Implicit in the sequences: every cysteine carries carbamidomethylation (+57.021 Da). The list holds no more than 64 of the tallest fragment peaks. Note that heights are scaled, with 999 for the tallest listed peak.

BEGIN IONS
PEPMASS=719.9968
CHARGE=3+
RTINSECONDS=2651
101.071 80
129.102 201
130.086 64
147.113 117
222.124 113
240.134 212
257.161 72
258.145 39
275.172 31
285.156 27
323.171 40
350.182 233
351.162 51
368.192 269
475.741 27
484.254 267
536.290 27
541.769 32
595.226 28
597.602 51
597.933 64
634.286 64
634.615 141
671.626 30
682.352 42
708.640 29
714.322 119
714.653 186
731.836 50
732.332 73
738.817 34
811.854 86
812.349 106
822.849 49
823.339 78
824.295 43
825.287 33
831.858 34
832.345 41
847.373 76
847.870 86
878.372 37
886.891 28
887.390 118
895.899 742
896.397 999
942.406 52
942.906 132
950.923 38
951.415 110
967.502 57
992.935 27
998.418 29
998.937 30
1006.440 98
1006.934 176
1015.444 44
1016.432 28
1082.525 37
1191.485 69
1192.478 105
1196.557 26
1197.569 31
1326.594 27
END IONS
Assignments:
y1	147.11
y2	275.17
y5	682.35
y7	967.50
y7^2	484.25
y8	1082.53
y8^2	541.77
y11^2	731.84
y12^2	811.85
y13^2	847.37
y14^2	895.90
y14^3	597.60
b2	240.13
b3	368.19
b10	1191.49
b12^2	738.82
b15^2	942.41
b16^2	1006.44
y1-H2O	129.10
y1-NH3	130.09
y2-H2O	257.16
y2-NH3	258.15
y7-NH3^2	475.74
y14-H2O^2	886.89
y14-NH3^2	887.39
y15-H2O^2	950.92
y15-NH3^2	951.42
b2-H2O	222.12
b3-H2O	350.18
b3-NH3	351.16
precursor-NH3^3	714.32
internal-PACHE	595.23
Imm-Q	101.07
y14^3 13C	597.93
precursor-NH3^3 13C	714.65
y11^2 13C	732.33
y12^2 13C	812.35
y13^2 13C	847.87
y14^2 13C	896.40
b16^2 13C	1006.93
ID: (-17.03)-QKQPACHENDERPFYQK
P(correct): 99%
Modified residues: cyclisation to pyroglutamate on the N-terminus
Precursor mass error: -0.6 ppm
Intensity explained: 82%
Cleavages seen: 10 of 16

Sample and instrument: Source organism: Homo sapiens. Which fragmentation method? HCD.